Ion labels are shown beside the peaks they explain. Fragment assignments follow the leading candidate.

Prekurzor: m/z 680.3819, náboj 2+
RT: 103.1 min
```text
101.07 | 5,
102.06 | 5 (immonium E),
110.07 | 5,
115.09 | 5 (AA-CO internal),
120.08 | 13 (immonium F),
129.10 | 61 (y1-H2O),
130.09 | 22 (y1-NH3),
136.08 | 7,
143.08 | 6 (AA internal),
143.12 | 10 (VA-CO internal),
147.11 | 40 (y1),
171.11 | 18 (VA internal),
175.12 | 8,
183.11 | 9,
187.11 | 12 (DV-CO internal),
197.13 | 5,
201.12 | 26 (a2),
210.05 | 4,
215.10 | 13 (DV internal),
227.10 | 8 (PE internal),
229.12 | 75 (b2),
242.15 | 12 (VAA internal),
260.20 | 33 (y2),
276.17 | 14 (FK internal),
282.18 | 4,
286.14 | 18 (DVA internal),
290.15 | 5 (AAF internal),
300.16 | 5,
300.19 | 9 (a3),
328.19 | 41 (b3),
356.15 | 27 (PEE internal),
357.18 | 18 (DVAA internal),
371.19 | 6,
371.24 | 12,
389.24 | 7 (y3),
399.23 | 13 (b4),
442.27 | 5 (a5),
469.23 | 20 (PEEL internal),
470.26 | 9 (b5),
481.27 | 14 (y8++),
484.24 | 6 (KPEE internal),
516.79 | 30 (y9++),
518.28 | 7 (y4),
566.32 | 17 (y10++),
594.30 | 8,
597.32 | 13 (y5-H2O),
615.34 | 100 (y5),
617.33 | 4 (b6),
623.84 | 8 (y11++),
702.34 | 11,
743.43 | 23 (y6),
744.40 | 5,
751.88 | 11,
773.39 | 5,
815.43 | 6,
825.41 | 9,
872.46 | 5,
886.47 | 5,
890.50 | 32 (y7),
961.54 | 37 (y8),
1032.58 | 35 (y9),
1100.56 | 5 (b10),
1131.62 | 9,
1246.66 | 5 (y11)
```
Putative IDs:
  LDVAAFKPEELK	0.99
PTMs: none | Calculated monoisotopic mass: 1358.7446 Da | Bond coverage: 11 of 11 | Source protein: Stress-induced protein 1 (sip-1, Q20363) | Protein positions: 57-68 | Species: Caenorhabditis elegans | Stretches of unproven order: none

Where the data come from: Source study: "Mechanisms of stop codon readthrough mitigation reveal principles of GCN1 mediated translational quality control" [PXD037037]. Organisms in this study: Caenorhabditis elegans and Homo sapiens. Digestion: trypsin. MS2 spectra: HCD, acquired on Q Exactive HF.